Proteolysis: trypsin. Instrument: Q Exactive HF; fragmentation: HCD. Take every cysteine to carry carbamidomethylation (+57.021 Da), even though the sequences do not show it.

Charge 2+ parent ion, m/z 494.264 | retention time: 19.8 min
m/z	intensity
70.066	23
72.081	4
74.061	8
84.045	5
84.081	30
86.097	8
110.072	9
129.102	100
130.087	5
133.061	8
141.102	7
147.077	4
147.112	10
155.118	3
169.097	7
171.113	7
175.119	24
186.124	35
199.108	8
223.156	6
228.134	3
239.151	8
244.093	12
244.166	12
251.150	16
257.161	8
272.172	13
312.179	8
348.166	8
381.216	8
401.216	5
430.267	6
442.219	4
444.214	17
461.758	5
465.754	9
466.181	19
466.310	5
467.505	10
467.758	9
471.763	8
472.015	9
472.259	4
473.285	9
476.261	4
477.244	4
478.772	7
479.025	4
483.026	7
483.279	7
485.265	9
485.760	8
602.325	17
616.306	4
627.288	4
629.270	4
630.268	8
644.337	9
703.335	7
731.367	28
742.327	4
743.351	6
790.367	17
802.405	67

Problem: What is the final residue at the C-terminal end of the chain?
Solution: Residue: arginine (R).

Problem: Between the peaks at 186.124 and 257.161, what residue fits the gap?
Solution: Between the peaks lies a gap of 71.037, matching alanine (A), for which the residue mass is 71.037.

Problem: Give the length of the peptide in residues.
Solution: Length: 9 residues.

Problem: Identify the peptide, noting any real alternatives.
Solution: GKAEEQAVR (secure, 99%)

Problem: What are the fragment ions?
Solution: {"802.405": "y7", "186.124": "b2", "84.081": "immonium K-NH3", "731.367": "y6", "175.119": "y1", "602.325": "y5", "473.285": "y4", "485.265": "prec-H2O^2", "465.754": "y8^2", "257.161": "b3", "239.151": "b3-H2O", "169.097": "b2-NH3", "84.045": "immonium E-H2O", "72.081": "immonium V"}

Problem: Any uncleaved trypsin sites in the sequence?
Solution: The peptide has 1, after K2.

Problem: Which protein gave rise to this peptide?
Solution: Plectin (PLEC, Q15149), residues 1814 to 1822.

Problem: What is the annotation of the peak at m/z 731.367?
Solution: That peak, m/z 731.367, is y6: the last 6 residues (EEQAVR), charge 1+.